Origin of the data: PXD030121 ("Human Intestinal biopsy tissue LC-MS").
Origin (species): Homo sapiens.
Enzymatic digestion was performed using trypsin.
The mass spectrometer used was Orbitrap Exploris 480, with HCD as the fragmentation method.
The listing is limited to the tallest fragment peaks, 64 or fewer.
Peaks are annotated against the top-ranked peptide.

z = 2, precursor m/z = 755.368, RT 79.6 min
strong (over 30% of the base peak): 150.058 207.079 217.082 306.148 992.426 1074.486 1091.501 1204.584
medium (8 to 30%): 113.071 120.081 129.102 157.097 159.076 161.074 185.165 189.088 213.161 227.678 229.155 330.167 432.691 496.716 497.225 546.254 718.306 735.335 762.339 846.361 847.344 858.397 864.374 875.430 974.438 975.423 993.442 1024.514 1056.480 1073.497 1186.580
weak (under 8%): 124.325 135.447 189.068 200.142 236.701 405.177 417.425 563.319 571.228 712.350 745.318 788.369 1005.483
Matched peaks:
150.058: y(1) +M
207.079: y(2) +G
306.148: y(3) +V
217.082: b(2) +SE
330.167: b(3) +L
735.335: b(7)
864.374: b(8) +E
992.426: b(9) +Q
1091.501: b(10) +V
1204.584: b(11) +I
189.068: y(2)-H2O
718.306: b(7)-NH3
846.361: b(8)-H2O
847.344: b(8)-NH3
1073.497: b(10)-H2O
1186.580: b(11)-H2O
189.088: a(2)
129.102: internal VG-CO
157.097: internal VG
185.165: internal VI-CO
213.161: internal VI
405.177: internal FEQ
120.081: imm(F)
Likeliest peptide: SELSGNFEQVIVGM (high, 99%)
Modified residues: none; Elemental formula: C65H104N16O23S; Species: Homo sapiens; Observed mass: 1508.721 Da; Specificity: one end was not made by the enzyme; Order not fixed by the main ion series: S1-E2, S4-F7